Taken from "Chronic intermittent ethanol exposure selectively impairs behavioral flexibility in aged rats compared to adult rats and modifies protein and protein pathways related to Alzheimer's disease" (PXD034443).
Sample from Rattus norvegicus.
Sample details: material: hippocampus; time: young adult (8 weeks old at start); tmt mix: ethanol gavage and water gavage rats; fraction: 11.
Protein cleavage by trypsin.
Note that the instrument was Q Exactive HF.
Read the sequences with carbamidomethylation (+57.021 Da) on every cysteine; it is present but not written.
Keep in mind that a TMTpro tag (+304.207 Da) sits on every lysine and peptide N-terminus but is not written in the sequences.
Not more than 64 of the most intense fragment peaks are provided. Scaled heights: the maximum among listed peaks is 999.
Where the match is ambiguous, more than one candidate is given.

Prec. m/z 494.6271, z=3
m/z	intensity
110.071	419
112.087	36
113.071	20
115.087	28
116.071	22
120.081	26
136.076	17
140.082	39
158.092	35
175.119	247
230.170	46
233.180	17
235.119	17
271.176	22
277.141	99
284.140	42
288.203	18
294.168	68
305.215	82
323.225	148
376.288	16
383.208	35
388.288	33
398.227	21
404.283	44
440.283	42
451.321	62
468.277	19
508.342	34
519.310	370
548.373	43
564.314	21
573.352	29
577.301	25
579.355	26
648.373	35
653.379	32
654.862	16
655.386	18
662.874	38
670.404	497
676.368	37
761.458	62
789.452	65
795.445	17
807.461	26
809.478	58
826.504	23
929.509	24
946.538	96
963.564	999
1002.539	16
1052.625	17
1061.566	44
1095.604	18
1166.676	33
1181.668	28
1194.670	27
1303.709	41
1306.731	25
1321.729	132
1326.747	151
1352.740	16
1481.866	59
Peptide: VDHRPWVLR
Chance of being right: 99%
Other contenders: none
Elemental formula: C62[13C]7H109N19[15N]2O15 | Calculated monoisotopic mass: 1480.8588 Da | Error: +0.5 ppm | Intensity explained: 69% | Backbone bonds with an ion: 8 of 8 | From protein: Contactin-associated protein 1 (Cntnap1, P97846) | Protein positions: 892-900 | Taxon: Rattus norvegicus | Measured neutral mass: 1480.859 Da | Order not fixed by the main ion series: none
Ions assigned: 110.071 is immonium H, 112.087 is immonium R-17, 158.092 is y1-17, 175.119 is y1, 271.176 is y2-17, 284.140 is internal PW, 288.203 is y2, 294.168 is internal HR, 305.215 is tag ion, 376.288 is a1, 383.208 is internal PWV, 398.227 is b4-17^2+, 404.283 is b1, 519.310 is b2, 573.352 is y4, 577.301 is internal HRPW, 653.379 is y5-17, 670.404 is y5, 795.445 is b4-17, 809.478 is y6-17, 826.504 is y6, 946.538 is y7-17, 963.564 is y7, 1061.566 is y8-17, 1095.604 is b6, 1166.676 is a7, 1194.670 is b7, 1481.866 is prec